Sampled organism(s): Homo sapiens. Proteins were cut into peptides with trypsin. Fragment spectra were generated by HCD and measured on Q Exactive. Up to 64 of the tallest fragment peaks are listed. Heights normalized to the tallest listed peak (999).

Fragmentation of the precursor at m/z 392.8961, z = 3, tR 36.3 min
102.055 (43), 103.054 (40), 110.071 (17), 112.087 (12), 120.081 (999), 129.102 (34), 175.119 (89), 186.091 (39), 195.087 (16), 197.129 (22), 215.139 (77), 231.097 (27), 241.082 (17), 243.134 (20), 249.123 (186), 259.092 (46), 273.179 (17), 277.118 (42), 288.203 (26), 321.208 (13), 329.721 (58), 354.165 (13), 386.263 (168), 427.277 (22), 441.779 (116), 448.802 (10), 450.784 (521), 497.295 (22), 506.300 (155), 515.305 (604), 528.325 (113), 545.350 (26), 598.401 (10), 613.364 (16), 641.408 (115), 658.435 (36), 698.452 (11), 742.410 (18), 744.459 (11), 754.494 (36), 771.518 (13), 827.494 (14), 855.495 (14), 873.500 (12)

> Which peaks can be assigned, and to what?
175.119 y1; 288.203 y2; 545.350 y4; 273.179 y4++; 658.435 y5; 329.721 y5++; 771.518 y6; 386.263 y6++; 450.784 y7++; 515.305 y8++; 277.118 b2; 427.277 y3-NH3; 528.325 y4-NH3; 641.408 y5-NH3; 321.208 y5-NH3++; 754.494 y6-NH3; 441.779 y7-H2O++; 506.300 y8-H2O++; 249.123 a2; 197.129 internal LT-H2O; 215.139 internal LT; 231.097 internal EE-CO; 241.082 internal EE-H2O; 243.134 internal EI; 259.092 internal EE; 102.055 imm(E); 112.087 imm(R-NH3); 120.081 imm(F)

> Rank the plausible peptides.
1) FEEILTRLR (0.99)